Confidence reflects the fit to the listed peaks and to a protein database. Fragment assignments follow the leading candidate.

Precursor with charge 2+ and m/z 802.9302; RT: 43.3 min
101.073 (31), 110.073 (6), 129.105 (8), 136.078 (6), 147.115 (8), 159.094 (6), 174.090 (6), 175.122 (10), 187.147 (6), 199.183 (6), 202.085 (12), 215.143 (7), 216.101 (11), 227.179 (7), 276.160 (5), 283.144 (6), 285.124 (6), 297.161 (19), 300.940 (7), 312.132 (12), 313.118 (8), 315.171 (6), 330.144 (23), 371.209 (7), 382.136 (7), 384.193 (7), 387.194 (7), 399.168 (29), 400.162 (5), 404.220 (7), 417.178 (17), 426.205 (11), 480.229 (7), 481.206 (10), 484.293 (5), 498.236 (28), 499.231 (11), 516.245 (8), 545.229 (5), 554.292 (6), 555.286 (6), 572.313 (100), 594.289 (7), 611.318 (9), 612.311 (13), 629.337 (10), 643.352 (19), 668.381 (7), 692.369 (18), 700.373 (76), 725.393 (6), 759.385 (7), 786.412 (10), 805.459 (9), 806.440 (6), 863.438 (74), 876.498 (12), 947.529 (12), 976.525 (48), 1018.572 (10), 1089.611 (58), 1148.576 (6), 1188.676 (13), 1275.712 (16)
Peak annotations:
ion	m/z
immonium Q	101.073
y1-H2O	129.105
immonium Y	136.078
y1	147.115
a2	174.090
internal LL-CO	199.183
b2	202.085
internal SQ	216.101
internal LL	227.179
y2	276.160
internal PAQ	297.161
b3-H2O	312.132
b3-NH3	313.118
internal QSV	315.171
b3	330.144
y3-NH3	387.194
b4-H2O	399.168
y3	404.220
b4	417.178
internal PAQE	426.205
b5-H2O	498.236
b5	516.245
y5-NH3	555.286
y5	572.313
b6-H2O	611.318
b6-NH3	612.311
b6	629.337
y6	643.352
y7	700.373
b7-NH3	725.393
y8	863.438
y9	976.525
y10	1089.611
y11	1188.676
y12	1275.712
Proposed peptide: NSQSVLLYGAPAQEK
Conf.: 99%
Molecular formula: C70H113N19O24
Calculated monoisotopic mass: 1603.8206 Da
Precursor error: +15.7 ppm
Explained intensity: 76%
Source protein: Toxic anion resistance protein (yaaN, A0A1D2LUV1)
Species: Brochothrix thermosphacta
Neutral mass: 1603.846 Da
Residues whose order the peaks leave open: N1-S2, P11-A12

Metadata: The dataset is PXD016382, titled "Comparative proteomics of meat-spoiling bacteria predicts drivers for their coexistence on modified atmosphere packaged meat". Conditions of this sample: material: bacterial cells; medium: meat simulation medium; time: exponential growth phase. Digestion was done with trypsin. The instrument in this experiment was Q Exactive HF-X; ions were fragmented by HCD.